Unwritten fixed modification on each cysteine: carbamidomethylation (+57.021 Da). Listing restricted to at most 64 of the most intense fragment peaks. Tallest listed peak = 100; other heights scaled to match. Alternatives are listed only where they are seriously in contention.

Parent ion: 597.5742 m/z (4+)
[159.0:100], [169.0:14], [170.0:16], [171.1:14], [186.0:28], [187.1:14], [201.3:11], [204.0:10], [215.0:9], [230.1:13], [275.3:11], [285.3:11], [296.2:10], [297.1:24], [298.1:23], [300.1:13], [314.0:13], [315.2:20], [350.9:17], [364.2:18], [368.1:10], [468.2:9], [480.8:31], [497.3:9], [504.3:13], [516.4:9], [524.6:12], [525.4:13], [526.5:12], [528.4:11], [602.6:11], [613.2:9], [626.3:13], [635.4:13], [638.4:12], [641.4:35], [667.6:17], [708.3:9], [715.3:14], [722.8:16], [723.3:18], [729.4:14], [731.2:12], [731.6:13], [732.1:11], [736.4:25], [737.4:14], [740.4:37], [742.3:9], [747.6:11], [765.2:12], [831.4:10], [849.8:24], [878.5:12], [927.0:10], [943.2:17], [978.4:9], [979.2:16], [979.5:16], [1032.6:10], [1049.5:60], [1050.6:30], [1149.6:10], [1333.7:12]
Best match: DKGLGGLVWQGQVAELTTQMKK
How sure: 0.99
PTMs: none
Calculated monoisotopic mass: 2386.2679 Da
Mass error: -0.1 ppm
Matched intensity: 36%
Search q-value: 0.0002
Source protein: Putative ribosome-binding factor A, mitochondrial (RBFA, Q8N0V3)
Location: 256-277
Observed mass: 2386.268 Da
Residues the ladder does not order: D1-L7, G11-V13, A14-L16, T18-M20
Peaks accounted for:
[159.0:100] [imm. W], [169.0:14] [?], [170.0:16] [?], [171.1:14] [?], [186.0:28] [?], [187.1:14] [?], [201.3:11] [?], [204.0:10] [?], [215.0:9] [?], [230.1:13] [?], [275.3:11] [y2], [285.3:11] [?], [296.2:10] [?], [297.1:24] [?], [298.1:23] [?], [300.1:13] [?], [314.0:13] [?], [315.2:20] [?], [350.9:17] [?], [364.2:18] [?], [368.1:10] [?], [468.2:9] [?], [480.8:31] [?], [497.3:9] [?], [504.3:13] [?], [516.4:9] [?], [524.6:12] [?], [525.4:13] [y9²⁺], [526.5:12] [?], [528.4:11] [?], [602.6:11] [?], [613.2:9] [?], [626.3:13] [?], [635.4:13] [y5], [638.4:12] [?], [641.4:35] [b7], [667.6:17] [y12²⁺], [708.3:9] [?], [715.3:14] [?], [722.8:16] [?], [723.3:18] [?], [729.4:14] [?], [731.2:12] [?], [731.6:13] [y13²⁺], [732.1:11] [?], [736.4:25] [y6], [737.4:14] [y6 isotope], [740.4:37] [b8], [742.3:9] [?], [747.6:11] [?], [765.2:12] [?], [831.4:10] [?], [849.8:24] [?], [878.5:12] [?], [927.0:10] [?], [943.2:17] [?], [978.4:9] [?], [979.2:16] [?], [979.5:16] [?], [1032.6:10] [y9-NH3], [1049.5:60] [y9], [1050.6:30] [y9 isotope], [1149.6:10] [?], [1333.7:12] [y12]

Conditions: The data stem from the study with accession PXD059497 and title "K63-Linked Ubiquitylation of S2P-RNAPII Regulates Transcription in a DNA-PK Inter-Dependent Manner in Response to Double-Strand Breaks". organism=Homo sapiens. Experimental condition: strain: U2OS; material: cell lysate immunoprecipitate; treatment: untreated control; antibody: control IgG; extract: immunoprecipitation, on-bead digestion. The protease used was trypsin. Acquired on Orbitrap Fusion Lumos with HCD. Fragment tolerance: 0.5 m/z.